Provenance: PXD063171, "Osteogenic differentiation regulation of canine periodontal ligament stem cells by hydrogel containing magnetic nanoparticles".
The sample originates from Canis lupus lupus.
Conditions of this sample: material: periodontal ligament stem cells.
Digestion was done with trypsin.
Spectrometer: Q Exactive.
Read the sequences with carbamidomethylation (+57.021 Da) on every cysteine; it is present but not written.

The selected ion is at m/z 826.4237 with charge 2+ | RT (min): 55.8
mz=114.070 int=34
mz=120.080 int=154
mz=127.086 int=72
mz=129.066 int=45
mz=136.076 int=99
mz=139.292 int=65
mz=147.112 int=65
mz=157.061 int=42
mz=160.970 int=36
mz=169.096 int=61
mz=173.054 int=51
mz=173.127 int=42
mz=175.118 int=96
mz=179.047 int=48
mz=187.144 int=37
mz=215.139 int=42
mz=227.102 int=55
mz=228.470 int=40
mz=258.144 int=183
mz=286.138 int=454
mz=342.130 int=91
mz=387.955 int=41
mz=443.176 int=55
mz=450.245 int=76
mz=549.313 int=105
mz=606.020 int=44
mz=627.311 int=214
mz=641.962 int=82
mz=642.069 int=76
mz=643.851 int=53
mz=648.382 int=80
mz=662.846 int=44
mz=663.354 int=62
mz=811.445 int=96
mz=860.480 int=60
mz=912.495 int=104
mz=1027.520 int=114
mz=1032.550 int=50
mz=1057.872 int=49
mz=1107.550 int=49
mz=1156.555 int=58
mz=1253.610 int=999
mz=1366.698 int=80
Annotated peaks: y1 +R at 175.12, y4 +GFA at 450.25, y5 +V at 549.31, y6 +V at 648.38, y7 +Y at 811.45, y8 +T at 912.50, y9 +D at 1027.52, y10 +E at 1156.56, y11 +P at 1253.61, y11++ at 627.31, y12 +L at 1366.70, b2 +DG at 173.05, b3 +L at 286.14, a3 at 258.14, internal-PE at 227.10, internal-PED at 342.13, internal-PEDT at 443.18, immonium F at 120.08, immonium Y at 136.08
Putative peptide: DGLLPEDTYVVGFAR
Conf.: 99%
Next best: none
Monoisotopic mass: 1650.8253 Da | Mass error: +4.5 ppm | Share of listed intensity explained: 72% | Bonds covered: 11 of 14 | Precursor neutral mass: 1650.833 Da | Order not fixed by the main ion series: D1-G2, G12-A14